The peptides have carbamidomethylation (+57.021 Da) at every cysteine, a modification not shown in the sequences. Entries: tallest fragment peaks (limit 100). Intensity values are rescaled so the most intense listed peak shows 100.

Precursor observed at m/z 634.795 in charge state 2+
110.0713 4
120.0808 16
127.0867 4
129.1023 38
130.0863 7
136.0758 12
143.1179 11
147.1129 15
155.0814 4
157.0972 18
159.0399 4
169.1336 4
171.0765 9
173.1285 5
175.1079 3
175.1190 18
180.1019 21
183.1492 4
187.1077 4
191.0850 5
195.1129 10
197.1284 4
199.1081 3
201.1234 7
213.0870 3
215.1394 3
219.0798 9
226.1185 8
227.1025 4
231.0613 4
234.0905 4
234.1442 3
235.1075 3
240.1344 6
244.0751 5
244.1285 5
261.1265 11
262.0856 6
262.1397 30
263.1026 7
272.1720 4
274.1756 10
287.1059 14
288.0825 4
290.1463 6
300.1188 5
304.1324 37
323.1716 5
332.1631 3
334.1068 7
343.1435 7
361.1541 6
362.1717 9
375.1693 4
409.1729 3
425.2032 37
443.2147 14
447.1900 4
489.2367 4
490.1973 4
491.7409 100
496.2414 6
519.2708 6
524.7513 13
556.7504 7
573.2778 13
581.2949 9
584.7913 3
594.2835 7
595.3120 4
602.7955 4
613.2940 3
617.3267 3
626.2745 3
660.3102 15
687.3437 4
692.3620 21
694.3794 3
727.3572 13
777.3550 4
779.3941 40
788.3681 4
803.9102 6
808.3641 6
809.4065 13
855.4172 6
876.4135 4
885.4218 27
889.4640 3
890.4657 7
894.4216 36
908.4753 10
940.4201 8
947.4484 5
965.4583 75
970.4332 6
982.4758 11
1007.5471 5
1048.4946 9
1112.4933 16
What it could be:
* (carb)-IM(ox)ADSGPIYDK (confidence 0.65)
* another sequence or form (confidence 0.35)
Measured neutral mass: 1267.575 Da
Interpreted peaks: y1 (147.11) | y2 (262.14) | y3 (425.20) | y6 (692.36) | y7 (779.39) | y8 (894.42) | y9 (965.46) | y10 (1112.49) | y10^2 (556.75) | b1 (157.10) | b2 (304.13) | b3 (375.17) | b4 (490.20) | y1-NH3 (130.09) | y2-H2O (244.13) | y5-H2O (617.33) | y8-H2O (876.41) | y9-H2O (947.45) | y10-CH4SO (1048.49) | y10-CH4SO^2 (524.75) | b2-CH4SO (240.13) | a1 (129.10) | p-CH4SO^2 (602.80) | M(ox)AD internal (334.11) | PIYD internal (489.24) | Y immonium (136.08)

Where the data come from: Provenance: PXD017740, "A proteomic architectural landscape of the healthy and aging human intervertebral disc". Species of origin: Homo sapiens. Conditions of this sample: material: intervertebral disc; extract: 4M guanidine hydrochloride extract, tryptic peptides; fraction: high pH reversed-phase fraction 2. The proteins underwent trypsin digestion. The measurements used Orbitrap Fusion Lumos as the mass spectrometer and HCD for fragmentation.